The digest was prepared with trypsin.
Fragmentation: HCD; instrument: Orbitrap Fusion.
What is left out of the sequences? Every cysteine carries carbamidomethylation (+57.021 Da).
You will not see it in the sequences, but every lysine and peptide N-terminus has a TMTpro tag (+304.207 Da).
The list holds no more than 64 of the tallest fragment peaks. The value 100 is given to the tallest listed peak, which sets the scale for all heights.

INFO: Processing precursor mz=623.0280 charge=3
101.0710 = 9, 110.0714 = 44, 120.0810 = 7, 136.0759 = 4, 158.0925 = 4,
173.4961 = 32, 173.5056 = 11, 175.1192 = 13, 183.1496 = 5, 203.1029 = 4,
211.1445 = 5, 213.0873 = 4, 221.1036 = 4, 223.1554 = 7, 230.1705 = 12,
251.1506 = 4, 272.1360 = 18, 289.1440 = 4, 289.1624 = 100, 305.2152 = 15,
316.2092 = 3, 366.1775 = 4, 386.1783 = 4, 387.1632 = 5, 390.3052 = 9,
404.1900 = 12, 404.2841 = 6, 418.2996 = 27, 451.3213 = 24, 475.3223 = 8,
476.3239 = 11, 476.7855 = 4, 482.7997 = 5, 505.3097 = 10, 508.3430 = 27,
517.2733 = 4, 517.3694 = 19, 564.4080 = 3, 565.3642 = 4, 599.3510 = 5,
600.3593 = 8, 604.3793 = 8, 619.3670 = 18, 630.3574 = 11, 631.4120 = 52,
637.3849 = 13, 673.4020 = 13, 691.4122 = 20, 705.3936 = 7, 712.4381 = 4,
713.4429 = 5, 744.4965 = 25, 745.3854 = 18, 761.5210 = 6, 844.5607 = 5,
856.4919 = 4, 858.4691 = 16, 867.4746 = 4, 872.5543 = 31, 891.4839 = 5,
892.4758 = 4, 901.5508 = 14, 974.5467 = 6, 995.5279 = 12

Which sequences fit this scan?
LVNLQHLDLLN(deam)NR
Conf.: near certain, 99%

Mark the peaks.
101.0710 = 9 imm(Q), 110.0714 = 44 imm(H), 120.0810 = 7 unknown, 136.0759 = 4 unknown, 158.0925 = 4 y1-NH3,
173.4961 = 32 unknown, 173.5056 = 11 unknown, 175.1192 = 13 y1, 183.1496 = 5 unknown, 203.1029 = 4 unknown,
211.1445 = 5 unknown, 213.0873 = 4 unknown, 221.1036 = 4 unknown, 223.1554 = 7 internal HL-CO, 230.1705 = 12 unknown,
251.1506 = 4 internal HL, 272.1360 = 18 y2-NH3, 289.1440 = 4 unknown, 289.1624 = 100 y2, 305.2152 = 15 cleaved tag,
316.2092 = 3 unknown, 366.1775 = 4 internal HLD, 386.1783 = 4 y3-H2O, 387.1632 = 5 y3-NH3, 390.3052 = 9 a1,
404.1900 = 12 y3, 404.2841 = 6 unknown, 418.2996 = 27 b1, 451.3213 = 24 unknown, 475.3223 = 8 unknown,
476.3239 = 11 unknown, 476.7855 = 4 unknown, 482.7997 = 5 unknown, 505.3097 = 10 b6^2, 508.3430 = 27 unknown,
517.2733 = 4 y4, 517.3694 = 19 b2, 564.4080 = 3 unknown, 565.3642 = 4 unknown, 599.3510 = 5 unknown,
600.3593 = 8 unknown, 604.3793 = 8 unknown, 619.3670 = 18 b8^2, 630.3574 = 11 y5, 631.4120 = 52 b3,
637.3849 = 13 unknown, 673.4020 = 13 unknown, 691.4122 = 20 unknown, 705.3936 = 7 unknown, 712.4381 = 4 unknown,
713.4429 = 5 unknown, 744.4965 = 25 b4, 745.3854 = 18 y6, 761.5210 = 6 unknown, 844.5607 = 5 a5,
856.4919 = 4 unknown, 858.4691 = 16 y7, 867.4746 = 4 unknown, 872.5543 = 31 b5, 891.4839 = 5 unknown,
892.4758 = 4 unknown, 901.5508 = 14 unknown, 974.5467 = 6 unknown, 995.5279 = 12 y8

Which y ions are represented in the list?
y1, y2, y3, y4, y5, y6, y7 and y8.